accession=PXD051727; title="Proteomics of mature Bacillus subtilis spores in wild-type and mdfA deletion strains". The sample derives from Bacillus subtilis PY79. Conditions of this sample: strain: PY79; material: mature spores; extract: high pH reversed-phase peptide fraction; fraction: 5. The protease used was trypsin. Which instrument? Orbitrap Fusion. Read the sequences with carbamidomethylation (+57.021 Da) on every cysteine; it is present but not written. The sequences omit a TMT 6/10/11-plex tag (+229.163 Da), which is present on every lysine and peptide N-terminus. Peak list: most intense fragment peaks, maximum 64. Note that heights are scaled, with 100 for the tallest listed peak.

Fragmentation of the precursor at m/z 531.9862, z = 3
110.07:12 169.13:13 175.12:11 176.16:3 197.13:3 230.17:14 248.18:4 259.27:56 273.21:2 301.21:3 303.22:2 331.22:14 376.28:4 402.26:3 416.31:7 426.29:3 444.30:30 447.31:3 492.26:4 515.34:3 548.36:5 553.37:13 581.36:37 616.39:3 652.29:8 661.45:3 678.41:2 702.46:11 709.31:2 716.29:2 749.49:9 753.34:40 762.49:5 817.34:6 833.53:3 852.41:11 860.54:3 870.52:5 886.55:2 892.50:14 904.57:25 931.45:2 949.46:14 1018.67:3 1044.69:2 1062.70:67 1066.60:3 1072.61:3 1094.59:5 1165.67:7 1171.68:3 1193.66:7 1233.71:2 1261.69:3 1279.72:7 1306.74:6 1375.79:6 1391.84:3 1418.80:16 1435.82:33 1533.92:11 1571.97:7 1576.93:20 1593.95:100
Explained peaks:
175.12: y1
230.17: cleaved tag
870.52: y7
1066.60: a5
1094.59: b5
1165.67: a6
1193.66: b6
1306.74: b7
1593.95: precursor
Candidates, best first:
- KDQNQVILR, carrying a sodium ion in place of a proton (+21.982 Da) at an undetermined site (40%)
Observed mass: 1592.937 Da